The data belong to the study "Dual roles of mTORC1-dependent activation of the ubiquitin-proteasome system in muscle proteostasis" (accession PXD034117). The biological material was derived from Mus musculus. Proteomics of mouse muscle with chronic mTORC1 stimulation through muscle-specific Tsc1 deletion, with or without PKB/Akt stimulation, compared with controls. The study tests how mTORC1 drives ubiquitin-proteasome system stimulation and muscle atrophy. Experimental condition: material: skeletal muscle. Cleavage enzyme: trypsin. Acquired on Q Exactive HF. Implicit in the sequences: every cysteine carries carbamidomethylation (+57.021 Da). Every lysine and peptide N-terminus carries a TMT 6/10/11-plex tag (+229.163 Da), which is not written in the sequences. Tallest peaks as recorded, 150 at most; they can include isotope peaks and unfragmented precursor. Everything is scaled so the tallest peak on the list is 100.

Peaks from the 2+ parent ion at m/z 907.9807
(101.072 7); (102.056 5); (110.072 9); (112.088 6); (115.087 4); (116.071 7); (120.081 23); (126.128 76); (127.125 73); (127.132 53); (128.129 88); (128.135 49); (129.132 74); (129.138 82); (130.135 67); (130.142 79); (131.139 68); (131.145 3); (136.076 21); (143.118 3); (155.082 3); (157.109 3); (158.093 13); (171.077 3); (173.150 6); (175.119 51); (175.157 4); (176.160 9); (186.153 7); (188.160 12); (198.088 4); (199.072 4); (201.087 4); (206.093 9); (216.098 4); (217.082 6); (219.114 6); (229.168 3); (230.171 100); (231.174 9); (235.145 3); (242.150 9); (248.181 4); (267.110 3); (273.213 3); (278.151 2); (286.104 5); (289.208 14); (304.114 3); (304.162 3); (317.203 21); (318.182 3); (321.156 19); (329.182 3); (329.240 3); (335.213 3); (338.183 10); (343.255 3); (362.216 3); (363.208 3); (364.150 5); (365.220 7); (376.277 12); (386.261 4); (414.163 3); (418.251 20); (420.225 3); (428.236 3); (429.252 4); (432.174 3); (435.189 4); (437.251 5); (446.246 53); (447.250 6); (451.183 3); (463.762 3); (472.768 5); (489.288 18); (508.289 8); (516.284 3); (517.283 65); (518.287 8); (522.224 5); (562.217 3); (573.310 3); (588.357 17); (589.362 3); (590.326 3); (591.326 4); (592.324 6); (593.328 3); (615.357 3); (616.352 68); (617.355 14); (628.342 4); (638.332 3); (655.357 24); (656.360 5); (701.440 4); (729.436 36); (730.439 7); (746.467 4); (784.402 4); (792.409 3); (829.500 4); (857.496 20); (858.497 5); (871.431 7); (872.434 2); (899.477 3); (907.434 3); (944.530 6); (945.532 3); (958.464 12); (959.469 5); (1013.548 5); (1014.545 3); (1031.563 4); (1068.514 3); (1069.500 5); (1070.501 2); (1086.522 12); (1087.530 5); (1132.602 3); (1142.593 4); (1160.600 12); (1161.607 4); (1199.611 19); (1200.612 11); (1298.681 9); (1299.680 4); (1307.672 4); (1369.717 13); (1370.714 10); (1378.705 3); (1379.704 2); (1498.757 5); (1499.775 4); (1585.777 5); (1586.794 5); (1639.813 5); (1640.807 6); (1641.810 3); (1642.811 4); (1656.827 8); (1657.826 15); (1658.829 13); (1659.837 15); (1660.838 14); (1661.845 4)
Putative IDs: {"SEAVLQSSEFAVYR": "almost certain, 99%"}
Monoisotopic mass: 1813.9413 Da; Share of listed intensity explained: 85%; Backbone bonds with an ion: 13 of 13; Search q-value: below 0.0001; Organism: Mus musculus; Measured neutral mass: 1813.947 Da; Residues the ladder does not order: none
What each peak is:
101.072 immonium Q
102.056 immonium E
112.088 immonium R-NH3
120.081 immonium F
126.128 tag reporter
127.125 tag reporter
127.132 tag reporter
128.129 tag reporter
128.135 tag reporter
129.132 tag reporter
129.138 tag reporter
130.135 tag reporter
130.142 tag reporter
131.139 tag reporter
131.145 tag reporter
136.076 immonium Y
157.109 y_1-H2O
158.093 y_1-NH3
175.119 y_1
198.088 internal QS-H2O
199.072 internal SE-H2O
201.087 internal EA
216.098 internal QS
217.082 internal SE
219.114 internal FA
230.171 whole tag
231.174 whole tag 13C
242.150 internal LQ
286.104 internal SSE-H2O
289.208 a_1
304.114 internal SSE
317.203 b_1
318.182 internal FAV
321.156 y_2-NH3
329.182 internal LQS
338.183 y_2
364.150 internal SEF
418.251 a_2
420.225 y_3-NH3
428.236 b_2-H2O
432.174 internal QSSE
435.189 internal SEFA
437.251 y_3
446.246 b_2
447.250 b_2 13C
451.183 internal SSEF
489.288 a_3
508.289 y_4
517.283 b_3
518.287 b_3 13C
588.357 a_4
589.362 a_4 13C
616.352 b_4
617.355 b_4 13C
638.332 y_5-NH3
655.357 y_5
656.360 y_5 13C
701.440 a_5
729.436 b_5
730.439 b_5 13C
784.402 y_6
829.500 a_6
857.496 b_6
858.497 b_6 13C
871.431 y_7
872.434 y_7 13C
944.530 b_7
945.532 b_7 13C
958.464 y_8
959.469 y_8 13C
1013.548 b_8-H2O
1014.545 b_8-H2O 13C
1031.563 b_8
1068.514 y_9-H2O
1069.500 y_9-NH3
1070.501 y_9-NH3 13C
1086.522 y_9
1087.530 y_9 13C
1132.602 a_9
1142.593 b_9-H2O
1160.600 b_9
1161.607 b_9 13C
1199.611 y_10
1200.612 y_10 13C
1298.681 y_11
1299.680 y_11 13C
1307.672 b_10
1369.717 y_12
1370.714 y_12 13C
1378.705 b_11
1379.704 b_11 13C
1498.757 y_13